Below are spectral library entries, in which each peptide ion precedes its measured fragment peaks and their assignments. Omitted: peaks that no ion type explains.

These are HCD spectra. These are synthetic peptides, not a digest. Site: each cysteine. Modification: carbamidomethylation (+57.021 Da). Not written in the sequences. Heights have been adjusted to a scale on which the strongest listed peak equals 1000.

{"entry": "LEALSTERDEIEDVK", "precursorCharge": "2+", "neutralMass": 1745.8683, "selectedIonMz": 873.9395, "mz": [129.102, 130.086, 147.113, 215.139, 228.170, 243.134, 246.181, 314.171, 361.208, 490.251, 603.334, 693.840, 717.360, 732.376, 742.348, 751.354, 752.877, 800.890, 817.398, 864.939, 865.437, 1015.502, 1144.539, 1257.631, 1320.624, 1386.679, 1501.699, 1600.767], "RelativeIntensity": [85, 52, 214, 51, 62, 98, 873, 154, 158, 91, 80, 40, 58, 78, 69, 436, 325, 47, 53, 235, 283, 84, 162, 135, 79, 139, 1000, 271], "label": ["y1-H2O", "y1-NH3", "y1", "a2", "y2-H2O", "b2", "y2", "b3", "y3", "y4", "y5", "b12++", "y12++", "y6", "b13-H2O++", "b13++", "y13++", "b14++", "y14++", "parent-H2O++", "parent-H2O++ isotope", "b9", "b10", "b11", "y11", "b12", "b13", "b14"]}
Posterior probability: 0.99

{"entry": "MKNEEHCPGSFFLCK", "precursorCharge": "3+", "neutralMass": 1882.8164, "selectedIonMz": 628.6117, "mz": [129.102, 133.043, 147.113, 260.142, 307.142, 385.169, 465.183, 478.238, 542.218, 558.254, 567.289, 584.931, 585.731, 622.609, 622.941, 626.786, 659.272, 691.302, 714.357, 732.807, 755.829, 769.331, 789.345, 801.393, 812.847, 858.423, 869.361, 876.891, 929.358, 955.469], "RelativeIntensity": [375, 54, 65, 156, 100, 68, 693, 416, 61, 274, 49, 162, 70, 309, 403, 105, 58, 102, 69, 74, 72, 169, 115, 50, 1000, 62, 94, 209, 179, 569], "label": ["y1-H2O", "C(cam) immonium", "y1", "b2", "y2", "b6++", "b7++", "y8++", "b9++", "y9++", "y4", "y14+++", "b10++", "parent-H2O+++", "parent-NH3+++", "y10++", "b11++", "y11++", "y5", "b12++", "y12++", "b6", "b13++", "y6", "y13++", "y7", "b14++", "y14++", "b7", "y8"]}
Posterior probability: 0.99

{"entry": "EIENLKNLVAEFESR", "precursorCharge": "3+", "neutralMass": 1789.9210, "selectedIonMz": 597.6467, "mz": [173.092, 201.087, 215.139, 225.123, 243.134, 262.151, 269.634, 369.674, 391.193, 412.218, 455.298, 468.208, 468.761, 477.766, 518.295, 527.300, 538.261, 581.292, 599.303, 649.293, 653.360, 667.304, 709.387, 710.383, 738.341, 765.898, 766.396, 774.904, 823.430, 837.409, 841.440, 936.514, 954.524, 1035.583, 1053.593], "RelativeIntensity": [22, 55, 135, 33, 55, 75, 23, 64, 87, 30, 32, 30, 75, 71, 38, 25, 302, 81, 47, 22, 22, 268, 30, 85, 1000, 43, 46, 226, 145, 108, 72, 180, 149, 29, 33], "label": ["internal-AE-CO", "internal-AE", "a2", "b2-H2O", "b2", "y2", "y4++", "y6++", "y3", "b7-H2O++", "internal-KNLV", "b4-H2O", "b8-H2O++", "b8++", "b9-H2O++", "b9++", "y4", "b5-H2O", "b5", "y5-H2O", "y11++", "y5", "b6-H2O", "y12++", "y6", "y13-H2O++", "y13-NH3++", "y13++", "b7-H2O", "y7", "b7", "b8-H2O", "b8", "b9-H2O", "b9"]}
Posterior probability: 0.99

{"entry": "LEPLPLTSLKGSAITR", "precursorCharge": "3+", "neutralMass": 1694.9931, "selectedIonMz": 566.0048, "mz": [183.149, 211.144, 215.139, 243.134, 485.296, 517.305, 573.847, 604.342, 613.366, 622.372, 678.914, 718.433, 727.440, 732.436, 782.959, 783.460, 791.959, 932.554, 1033.602, 1243.735], "RelativeIntensity": [129, 110, 266, 222, 384, 26, 16, 44, 21, 992, 68, 15, 1000, 21, 19, 21, 13, 15, 15, 21], "label": ["internal-PL-CO", "internal-PL", "a2", "b2", "y14+++", "y10++", "y11++", "y6", "y12-H2O++", "y12++", "y13++", "y14-H2O++", "y14++", "y7", "y15-H2O++", "y15-H2O++ isotope", "y15++", "y9", "y10", "y12"]}
Posterior probability: 0.99

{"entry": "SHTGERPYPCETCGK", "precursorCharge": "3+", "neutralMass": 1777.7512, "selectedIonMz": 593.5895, "mz": [129.102, 147.113, 197.103, 204.134, 225.098, 239.113, 326.145, 364.164, 464.715, 564.580, 587.587, 634.279, 727.313, 768.831, 777.836, 816.836, 817.332, 851.339], "RelativeIntensity": [38, 16, 20, 16, 219, 13, 37, 11, 15, 85, 1000, 13, 175, 50, 512, 12, 18, 19], "label": ["y1-H2O", "y1", "a2", "y2", "b2", "internal-HT", "b3", "y3", "b8++", "y14+++", "parent-H2O+++", "y10++", "y12++", "y13-H2O++", "y13++", "b14++", "b14++ isotope", "y7"]}
Posterior probability: 0.99